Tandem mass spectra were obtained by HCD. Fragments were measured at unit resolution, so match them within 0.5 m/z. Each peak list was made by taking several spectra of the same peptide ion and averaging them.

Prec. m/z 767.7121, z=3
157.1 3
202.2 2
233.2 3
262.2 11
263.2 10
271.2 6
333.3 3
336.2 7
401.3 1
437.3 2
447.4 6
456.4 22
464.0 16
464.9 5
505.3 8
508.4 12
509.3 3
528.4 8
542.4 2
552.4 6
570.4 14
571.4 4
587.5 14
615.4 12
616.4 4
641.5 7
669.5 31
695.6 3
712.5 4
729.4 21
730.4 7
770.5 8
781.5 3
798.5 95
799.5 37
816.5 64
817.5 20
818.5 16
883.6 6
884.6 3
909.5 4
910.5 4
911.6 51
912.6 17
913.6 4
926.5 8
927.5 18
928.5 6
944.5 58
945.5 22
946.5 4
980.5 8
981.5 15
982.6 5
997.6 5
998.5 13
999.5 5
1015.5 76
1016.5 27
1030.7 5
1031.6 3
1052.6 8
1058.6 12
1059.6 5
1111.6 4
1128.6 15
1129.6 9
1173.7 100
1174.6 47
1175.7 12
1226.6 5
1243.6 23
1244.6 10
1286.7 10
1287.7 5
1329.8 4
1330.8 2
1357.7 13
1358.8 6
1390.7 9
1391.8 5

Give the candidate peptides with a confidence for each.
RNPTTVELFDIAQSNSEHSR (99%)

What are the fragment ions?
1173.7 -> b10, 798.5 -> b7, 1015.5 -> y9, 816.5 -> y7, 944.5 -> y8, 911.6 -> b8, 1174.6 -> b10 isotope, 799.5 -> b7 isotope, 669.5 -> b6, 1016.5 -> y9 isotope, 1243.6 -> y11, 945.5 -> y8 isotope, 456.4 -> b8²⁺, 729.4 -> y6, 817.5 -> y7 isotope, 927.5 -> y8-NH3, 912.6 -> b8 isotope, 1128.6 -> y10, 570.4 -> b5, 587.5 -> b10²⁺, 1357.7 -> b12, 998.5 -> y9-NH3, 615.4 -> y5, 508.4 -> y9²⁺, 1058.6 -> b9, 262.2 -> y2, 1286.7 -> b11, 1244.6 -> y11 isotope, 1390.7 -> y12, 1129.6 -> y10 isotope, 528.4 -> y4, 926.5 -> y8-H2O, 770.5 -> a7, 730.4 -> y6 isotope, 641.5 -> a6, 928.5 -> y8-NH3 isotope, 552.4 -> b5-H2O, 271.2 -> b2, 1358.8 -> b12 isotope, 883.6 -> a8, 1287.7 -> b11 isotope, 997.6 -> y9-H2O, 1226.6 -> y11-NH3, 1391.8 -> y12 isotope, 1059.6 -> b9 isotope, 1030.7 -> a9, 999.5 -> y9-NH3 isotope, 712.5 -> y6-NH3, 616.4 -> y5 isotope, 571.4 -> b5 isotope, 1111.6 -> y10-NH3, 157.1 -> y1-H2O, 781.5 -> b7-NH3

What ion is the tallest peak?
The annotation at m/z 1173.7 is b10, which stands for the first 10 residues (RNPTTVELFD), charge 1+.

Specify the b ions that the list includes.
b2, b5, b6, b7, b8, b9, b10, b11 and b12.

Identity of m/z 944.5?
The ion observed at m/z 944.5 is y8. It represents the last 8 residues (QSNSEHSR), charge 1+.

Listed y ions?
y2, y4, y5, y6, y7, y8, y9, y10, y11 and y12.